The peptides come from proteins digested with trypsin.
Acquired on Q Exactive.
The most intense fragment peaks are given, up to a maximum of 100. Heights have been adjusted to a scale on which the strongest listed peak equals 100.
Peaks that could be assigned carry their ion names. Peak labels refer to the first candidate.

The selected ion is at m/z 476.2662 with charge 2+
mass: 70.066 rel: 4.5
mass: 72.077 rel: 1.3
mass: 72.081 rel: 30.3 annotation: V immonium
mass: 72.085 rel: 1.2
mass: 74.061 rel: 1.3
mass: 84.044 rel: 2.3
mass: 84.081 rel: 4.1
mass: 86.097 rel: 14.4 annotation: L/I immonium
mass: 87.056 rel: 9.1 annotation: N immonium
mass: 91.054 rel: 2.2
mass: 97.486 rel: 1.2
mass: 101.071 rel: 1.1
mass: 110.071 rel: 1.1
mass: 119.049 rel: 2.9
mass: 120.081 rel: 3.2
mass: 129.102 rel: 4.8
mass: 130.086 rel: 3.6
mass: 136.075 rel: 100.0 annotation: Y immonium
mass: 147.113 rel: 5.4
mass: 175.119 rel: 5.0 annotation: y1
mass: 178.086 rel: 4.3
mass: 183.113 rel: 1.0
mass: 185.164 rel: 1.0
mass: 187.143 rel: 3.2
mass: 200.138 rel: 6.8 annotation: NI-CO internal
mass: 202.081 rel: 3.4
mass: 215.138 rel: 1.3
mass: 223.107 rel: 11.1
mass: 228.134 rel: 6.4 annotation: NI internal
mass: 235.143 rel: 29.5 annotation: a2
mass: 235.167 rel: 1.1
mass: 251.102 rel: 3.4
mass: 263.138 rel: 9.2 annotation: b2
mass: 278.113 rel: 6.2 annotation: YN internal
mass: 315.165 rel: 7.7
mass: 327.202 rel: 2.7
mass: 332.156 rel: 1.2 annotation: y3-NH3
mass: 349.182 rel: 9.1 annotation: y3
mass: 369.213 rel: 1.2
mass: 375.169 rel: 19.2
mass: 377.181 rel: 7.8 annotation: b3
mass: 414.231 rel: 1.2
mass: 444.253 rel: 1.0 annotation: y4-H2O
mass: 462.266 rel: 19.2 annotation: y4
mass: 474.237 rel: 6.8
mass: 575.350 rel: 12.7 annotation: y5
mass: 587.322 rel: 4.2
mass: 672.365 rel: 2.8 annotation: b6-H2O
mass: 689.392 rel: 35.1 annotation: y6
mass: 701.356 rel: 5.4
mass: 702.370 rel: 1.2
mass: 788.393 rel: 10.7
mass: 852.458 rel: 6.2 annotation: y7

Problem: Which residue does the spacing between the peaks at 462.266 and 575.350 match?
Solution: The residue matching the gap of 113.084 is leucine or isoleucine (L/I), residue mass 113.084.

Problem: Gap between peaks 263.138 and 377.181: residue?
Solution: That is a gap of 114.043, so it matches asparagine (N) (residue mass 114.043).

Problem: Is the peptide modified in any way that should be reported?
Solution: Modifications to report: none.

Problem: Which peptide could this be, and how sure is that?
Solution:
1. VYNIISSR 99%

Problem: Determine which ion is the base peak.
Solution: Assignment for m/z 136.075: Y immonium, i.e. the immonium ion of tyrosine.